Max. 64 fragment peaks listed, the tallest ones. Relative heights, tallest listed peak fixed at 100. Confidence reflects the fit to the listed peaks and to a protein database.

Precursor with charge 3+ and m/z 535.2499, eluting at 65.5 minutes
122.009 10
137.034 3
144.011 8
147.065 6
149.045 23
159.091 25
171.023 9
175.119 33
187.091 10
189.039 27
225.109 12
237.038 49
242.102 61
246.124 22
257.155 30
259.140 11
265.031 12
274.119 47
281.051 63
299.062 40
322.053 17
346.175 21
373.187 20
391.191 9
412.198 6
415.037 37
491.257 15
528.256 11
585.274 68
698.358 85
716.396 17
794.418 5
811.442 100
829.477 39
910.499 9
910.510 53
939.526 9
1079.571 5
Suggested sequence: DC[Methylthio]GVSWVILGHSER
ID confidence: 99%
Mods: methylthio (MMTS) blocking on C2; Elemental formula: C68H106N20O21S2; Calculated mass: 1602.7283 Da; Explained intensity: 55%; Bond coverage: 9 of 13; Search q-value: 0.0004
What each peak is:
m/z 159.091: imm(W)
m/z 175.119: y1
m/z 237.038: a2
m/z 246.124: int(SW-CO)
m/z 265.031: b2
m/z 274.119: int(SW)
m/z 322.053: b3
m/z 373.187: y3-H2O
m/z 391.191: y3
m/z 528.256: y4
m/z 585.274: y5
m/z 698.358: y6
m/z 794.418: y7-NH3
m/z 811.442: y7
m/z 910.510: y8
m/z 1079.571: y9-NH3

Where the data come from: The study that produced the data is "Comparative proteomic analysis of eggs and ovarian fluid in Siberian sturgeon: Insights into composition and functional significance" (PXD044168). Sample from Acipenser baerii. Egg proteins extracted in urea/CHAPS lysis buffer; FASP digestion with TCEP/MMTS and trypsin; Evosep One 88 min gradient on C18 AQ column; Orbitrap Exploris 480 data-dependent acquisition, top 40, HCD NCE 30%. Protein digestion was performed with trypsin. Spectra from Orbitrap Exploris 480.